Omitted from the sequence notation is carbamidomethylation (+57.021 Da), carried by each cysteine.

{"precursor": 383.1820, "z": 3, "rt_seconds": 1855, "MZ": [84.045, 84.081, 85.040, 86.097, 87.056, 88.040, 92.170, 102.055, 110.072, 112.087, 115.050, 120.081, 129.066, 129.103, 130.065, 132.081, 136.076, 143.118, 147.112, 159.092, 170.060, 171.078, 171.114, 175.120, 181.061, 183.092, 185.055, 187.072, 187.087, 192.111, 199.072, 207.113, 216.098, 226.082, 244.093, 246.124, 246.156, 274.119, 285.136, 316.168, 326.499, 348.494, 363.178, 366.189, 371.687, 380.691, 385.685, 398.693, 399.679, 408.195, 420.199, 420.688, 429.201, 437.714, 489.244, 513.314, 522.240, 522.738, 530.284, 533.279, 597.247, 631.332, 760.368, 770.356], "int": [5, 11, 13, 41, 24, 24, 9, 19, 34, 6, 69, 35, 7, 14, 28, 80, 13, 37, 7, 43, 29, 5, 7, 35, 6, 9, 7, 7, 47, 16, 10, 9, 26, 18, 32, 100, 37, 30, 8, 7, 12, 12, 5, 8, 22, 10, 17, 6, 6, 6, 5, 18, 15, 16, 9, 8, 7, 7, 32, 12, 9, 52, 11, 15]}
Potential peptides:
- SWNETFHAR (confidence 99%)
Share of listed intensity explained: 44%; Backbone bonds with an ion: 7 of 8; Protein match: ATP synthase peripheral stalk subunit d, mitochondrial (Atp5pd, Q9DCX2); Protein positions: 33-41
Marked peaks: y1 175.120, y2 246.156, y3 2+ 192.111, y4 530.284, y5 631.332, y5 2+ 316.168, y6 760.368, y6 2+ 380.691, y7 2+ 437.714, b2 274.119, y3-NH3 366.189, y6-H2O 2+ 371.687, y7-NH3 2+ 429.201, y8-NH3 2+ 522.240, a2 246.124, imm E-H2O 84.045, imm N 87.056, imm E 102.055, imm H 110.072, imm R-NH3 112.087, imm F 120.081, imm W 159.092, y8-NH3 2+ isotope 522.738

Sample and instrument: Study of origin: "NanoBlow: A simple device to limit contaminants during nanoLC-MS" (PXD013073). The sample was obtained from Mus musculus. Recorded for this sample: material: brain tryptic digest; dose: 100 ng peptide injected. Peptides were produced with trypsin as the protease. The spectra come from Q Exactive, and fragmentation was by HCD.